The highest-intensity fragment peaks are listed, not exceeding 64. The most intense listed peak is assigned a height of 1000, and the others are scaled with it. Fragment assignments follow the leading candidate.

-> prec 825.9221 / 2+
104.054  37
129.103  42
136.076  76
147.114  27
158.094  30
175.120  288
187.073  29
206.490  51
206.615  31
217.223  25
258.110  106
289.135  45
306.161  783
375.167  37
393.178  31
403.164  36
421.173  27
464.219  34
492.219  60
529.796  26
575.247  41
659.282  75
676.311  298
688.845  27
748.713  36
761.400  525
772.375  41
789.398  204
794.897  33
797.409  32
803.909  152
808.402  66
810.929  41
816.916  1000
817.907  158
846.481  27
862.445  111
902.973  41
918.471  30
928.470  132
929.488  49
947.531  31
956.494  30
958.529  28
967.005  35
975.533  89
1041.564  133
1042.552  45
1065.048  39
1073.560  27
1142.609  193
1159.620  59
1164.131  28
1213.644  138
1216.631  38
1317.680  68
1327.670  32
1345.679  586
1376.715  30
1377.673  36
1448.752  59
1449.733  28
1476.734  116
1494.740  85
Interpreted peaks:
mz,ion
175.120,y1 +R
306.161,y2 +M
676.311,y6
789.398,y7 +L
529.796,y9++ +LR
761.400,y14++
187.073,b2 +EG
258.110,b3 +A
421.173,b4 +Y
862.445,b8
975.533,b9 +L
1159.620,b11 +PS
1216.631,b12 +G
1345.679,b13 +E
1476.734,b14 +M
158.094,y1-NH3
289.135,y2-NH3
659.282,y6-NH3
772.375,y7-NH3
928.470,y8-NH3
1041.564,y9-NH3
1142.609,y10-NH3
1213.644,y11-NH3
1376.715,y12-NH3
403.164,b4-H2O
575.247,b6-H2O
1327.670,b13-H2O
393.178,a4
947.531,a9
1317.680,a13
816.916,prec-H2O++
104.054,immonium M
136.076,immonium Y
Putative peptide: EGAYATLRLPSGEMR
Posterior probability: 99%
Close rivals: none
Formula: C70H115N21O23S; Precursor mass error: +6.1 ppm; Explained intensity: 79%; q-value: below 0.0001; Taxon: Acididesulfobacillus acetoxydans; Stretches of unproven order: A5-T6, L7-R8, P10-S11

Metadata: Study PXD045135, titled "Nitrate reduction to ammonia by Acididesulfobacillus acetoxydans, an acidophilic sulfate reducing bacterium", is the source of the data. Origin (species): Acididesulfobacillus acetoxydans. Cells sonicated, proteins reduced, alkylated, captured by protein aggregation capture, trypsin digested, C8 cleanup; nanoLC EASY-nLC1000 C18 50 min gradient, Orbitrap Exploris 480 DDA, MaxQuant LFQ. Experimental condition: strain: DSM 29876; material: cells; medium: anoxic basal medium with glycerol and yeast extract; time: mid-exponential phase; treatment: sulfate as electron acceptor (20 mM sulfate). Protein digestion was performed with trypsin. Fragmentation was carried out by HCD, with Orbitrap Exploris 480 as the instrument.